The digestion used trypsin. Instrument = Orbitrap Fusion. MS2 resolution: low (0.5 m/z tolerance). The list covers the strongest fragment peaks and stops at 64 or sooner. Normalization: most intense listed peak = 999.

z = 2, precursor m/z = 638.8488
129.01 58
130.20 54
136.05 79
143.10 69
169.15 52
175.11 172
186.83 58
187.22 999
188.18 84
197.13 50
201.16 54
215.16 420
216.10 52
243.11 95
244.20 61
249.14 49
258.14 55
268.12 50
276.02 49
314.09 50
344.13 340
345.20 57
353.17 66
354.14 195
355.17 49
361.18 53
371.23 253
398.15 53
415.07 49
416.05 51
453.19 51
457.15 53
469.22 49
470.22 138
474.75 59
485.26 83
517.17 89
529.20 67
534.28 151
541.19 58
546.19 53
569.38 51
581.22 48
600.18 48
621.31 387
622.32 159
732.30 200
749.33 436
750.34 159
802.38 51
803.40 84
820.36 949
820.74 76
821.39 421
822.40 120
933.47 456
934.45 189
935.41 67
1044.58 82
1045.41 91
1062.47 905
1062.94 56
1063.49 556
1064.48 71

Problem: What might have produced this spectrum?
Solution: TIEIAQSYPVR
Confidence in the match: very high

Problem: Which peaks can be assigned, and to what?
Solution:
m/z 175.11: y1
m/z 371.23: y3
m/z 534.28: y4
m/z 621.31: y5
m/z 749.33: y6
m/z 820.36: y7
m/z 933.47: y8
m/z 1062.47: y9
m/z 215.16: b2
m/z 344.13: b3
m/z 457.15: b4
m/z 353.17: y3-18
m/z 354.14: y3-17
m/z 517.17: y4-17
m/z 732.30: y6-17
m/z 802.38: y7-18
m/z 803.40: y7-17
m/z 1044.58: y9-18
m/z 1045.41: y9-17
m/z 197.13: b2-18
m/z 187.22: a2
m/z 136.05: imm Y
m/z 355.17: y3-17+i
m/z 622.32: y5+i
m/z 750.34: y6+i
m/z 934.45: y8+i

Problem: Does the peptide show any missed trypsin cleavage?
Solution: Count: 0.

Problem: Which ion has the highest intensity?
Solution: The peak at m/z 187.22 is a2: the first 2 residues (TI), charge 1+, minus CO.

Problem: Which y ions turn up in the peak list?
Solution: y1, y3, y4, y5, y6, y7, y8 and y9.

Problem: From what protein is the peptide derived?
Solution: Glycosyl transferase, family 2 (Tery_3040, Q10ZY3), residues 39 to 49.